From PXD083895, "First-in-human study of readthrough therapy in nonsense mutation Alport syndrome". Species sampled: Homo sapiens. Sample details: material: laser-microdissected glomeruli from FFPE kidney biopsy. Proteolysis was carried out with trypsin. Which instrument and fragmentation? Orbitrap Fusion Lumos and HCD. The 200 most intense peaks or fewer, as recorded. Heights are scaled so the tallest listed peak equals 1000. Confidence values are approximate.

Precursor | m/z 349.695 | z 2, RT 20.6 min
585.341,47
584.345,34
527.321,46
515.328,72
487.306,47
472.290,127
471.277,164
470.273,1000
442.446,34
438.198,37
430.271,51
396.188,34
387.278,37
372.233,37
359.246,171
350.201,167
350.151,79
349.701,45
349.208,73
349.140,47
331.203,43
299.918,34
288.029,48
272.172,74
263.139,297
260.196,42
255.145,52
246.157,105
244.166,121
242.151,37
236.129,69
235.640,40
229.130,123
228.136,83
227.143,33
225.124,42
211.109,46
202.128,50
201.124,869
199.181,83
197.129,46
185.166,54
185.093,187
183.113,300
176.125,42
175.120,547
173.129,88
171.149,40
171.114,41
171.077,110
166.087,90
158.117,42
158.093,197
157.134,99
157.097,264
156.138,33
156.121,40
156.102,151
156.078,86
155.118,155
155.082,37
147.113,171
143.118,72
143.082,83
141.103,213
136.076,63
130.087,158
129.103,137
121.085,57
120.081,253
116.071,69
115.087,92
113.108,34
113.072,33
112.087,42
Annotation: y(1)-H2O = 129.103, y(1)-NH3 = 130.087, y(1) = 147.113, y(2)-NH3 = 227.143, y(2) = 244.166, y(3) = 331.203, precursor(2+) = 349.701, y(4) = 430.271, b(5)-NH3 = 438.198, y(5) = 527.321, y(6) = 584.345
Rank 1: NGPVSPK
Estimated probability: 90%
Molecular formula: C30H51N9O10; Calculated mass: 697.3759 Da; Share of listed intensity explained: 10%; Bond coverage: 6 of 6; Protein's organism: Homo sapiens; Measured neutral mass: 697.375 Da; Stretches of unproven order: none